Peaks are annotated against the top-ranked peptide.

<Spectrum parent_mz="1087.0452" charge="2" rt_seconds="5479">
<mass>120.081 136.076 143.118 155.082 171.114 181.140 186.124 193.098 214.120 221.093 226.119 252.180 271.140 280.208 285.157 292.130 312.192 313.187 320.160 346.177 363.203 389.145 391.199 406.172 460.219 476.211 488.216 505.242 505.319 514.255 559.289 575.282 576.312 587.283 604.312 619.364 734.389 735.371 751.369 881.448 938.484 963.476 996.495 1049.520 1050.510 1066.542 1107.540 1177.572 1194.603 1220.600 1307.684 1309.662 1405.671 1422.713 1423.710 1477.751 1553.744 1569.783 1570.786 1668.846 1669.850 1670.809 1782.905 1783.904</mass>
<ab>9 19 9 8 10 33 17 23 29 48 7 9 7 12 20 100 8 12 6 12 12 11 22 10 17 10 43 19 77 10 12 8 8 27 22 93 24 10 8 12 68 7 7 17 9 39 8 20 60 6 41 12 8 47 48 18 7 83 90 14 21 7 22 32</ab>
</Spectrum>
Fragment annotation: immonium F (120.08) | immonium Y (136.08) | internal AV-CO (143.12) | internal AV (171.11) | y1 (181.14) | internal VN-CO (186.12) | a2 (193.10) | internal VN (214.12) | b2 (221.09) | internal PQ (226.12) | y2 (280.21) | internal AVN (285.16) | b3 (292.13) | internal VNV (313.19) | a4 (363.20) | b4 (391.20) | b5-NH3 (488.22) | b5 (505.24) | y4 (505.32) | a6 (576.31) | b6-NH3 (587.28) | b6 (604.31) | y5 (619.36) | y6 (734.39) | y8 (938.48) | y9-NH3 (1049.52) | y9 (1066.54) | b10 (1107.54) | y10-NH3 (1177.57) | y10 (1194.60) | y11 (1307.68) | y12 (1422.71) | y12 13C (1423.71) | y13 (1569.78) | y13 13C (1570.79) | y14 (1668.85) | y14 13C (1669.85) | y15 (1782.91) | y15 13C (1783.90)
ID: GYAVNVFDIQQGFDNPQVR[+6.0201] 0.99
Modified residues: a heavy SILAC label on R19; Elemental formula: C91[13C]6H143N27O30; Calculated monoisotopic mass: 2172.0695 Da; Precursor error: +2.9 ppm; Matched intensity: 84%; From protein: Sterol-4-alpha-carboxylate 3-dehydrogenase, decarboxylating (NSDHL, Q15738); Protein positions: 61-79

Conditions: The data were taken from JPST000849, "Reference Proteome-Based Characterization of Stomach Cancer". Species of origin: Homo sapiens. The sample: strain: SNU-16; material: cells; health: stomach cancer; fraction: fraction 6. Protease: trypsin. The mass spectrometer used was Q Exactive, with HCD as the fragmentation method.